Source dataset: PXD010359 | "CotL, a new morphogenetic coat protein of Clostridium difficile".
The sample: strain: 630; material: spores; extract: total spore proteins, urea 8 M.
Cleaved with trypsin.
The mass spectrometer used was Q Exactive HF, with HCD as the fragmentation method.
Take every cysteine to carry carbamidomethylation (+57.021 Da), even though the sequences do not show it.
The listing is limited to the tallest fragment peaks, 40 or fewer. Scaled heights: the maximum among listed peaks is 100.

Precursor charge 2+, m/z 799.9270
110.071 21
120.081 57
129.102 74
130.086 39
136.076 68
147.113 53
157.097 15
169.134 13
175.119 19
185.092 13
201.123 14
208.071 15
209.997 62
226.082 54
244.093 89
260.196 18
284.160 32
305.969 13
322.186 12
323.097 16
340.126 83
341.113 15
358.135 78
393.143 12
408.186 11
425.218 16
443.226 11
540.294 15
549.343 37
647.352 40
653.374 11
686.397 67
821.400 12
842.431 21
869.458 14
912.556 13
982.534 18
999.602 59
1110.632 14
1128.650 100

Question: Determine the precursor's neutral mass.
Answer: In daltons, 1597.839, from (m/z − 1.00728) × 2.

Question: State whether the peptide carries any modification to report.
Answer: Negative.

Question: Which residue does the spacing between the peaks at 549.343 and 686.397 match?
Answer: The match is histidine (H): gap 137.054, residue mass 137.059.

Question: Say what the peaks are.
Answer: y10+ 1128.650, b2+ 244.093, b3-H2O+ 340.126, b3+ 358.135, y1-H2O+ 129.102, y6+ 686.397, y9+ 999.602, Imm-F 120.081, b2-H2O+ 226.082, y1+ 147.113, y1-NH3+ 130.086, y5+ 549.343, Imm-H 110.071, y2+ 260.196, b3-NH3+ 341.113, int. SI 201.123, y10-H2O+ 1110.632, y8+ 912.556

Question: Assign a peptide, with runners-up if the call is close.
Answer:
  ENNIESIIHFAALK	99%

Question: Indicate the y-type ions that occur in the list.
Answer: y1, y2, y5, y6, y8, y9 and y10.